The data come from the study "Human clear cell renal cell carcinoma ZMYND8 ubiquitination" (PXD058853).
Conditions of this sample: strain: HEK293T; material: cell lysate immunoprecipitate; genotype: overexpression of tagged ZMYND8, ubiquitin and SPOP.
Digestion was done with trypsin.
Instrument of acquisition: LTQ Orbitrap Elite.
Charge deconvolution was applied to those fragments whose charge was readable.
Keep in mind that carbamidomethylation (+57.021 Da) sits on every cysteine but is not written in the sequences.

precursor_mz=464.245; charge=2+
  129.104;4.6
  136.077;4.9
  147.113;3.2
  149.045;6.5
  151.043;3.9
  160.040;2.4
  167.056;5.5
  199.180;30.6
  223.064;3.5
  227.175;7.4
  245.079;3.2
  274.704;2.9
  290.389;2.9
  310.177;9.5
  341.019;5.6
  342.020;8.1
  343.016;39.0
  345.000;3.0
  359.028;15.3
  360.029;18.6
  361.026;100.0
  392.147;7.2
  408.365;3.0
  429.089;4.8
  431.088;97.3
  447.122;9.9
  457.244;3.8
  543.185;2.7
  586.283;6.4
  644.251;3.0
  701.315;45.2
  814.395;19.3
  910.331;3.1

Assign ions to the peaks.
y5 701.315, a2 199.180, y6 814.395, y2 310.177, b2 227.175, DEF internal 392.147, y4 586.283, immonium Y 136.077, y1-H2O 129.104, y3 457.244, y1 147.113

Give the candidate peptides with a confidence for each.
LLDEFYK
Confidence in the match: confident
Runners-up: none found

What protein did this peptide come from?
Caprin-1 (CAPRIN1, Q14444), residues 185 to 191.

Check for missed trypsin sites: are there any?
No site was missed.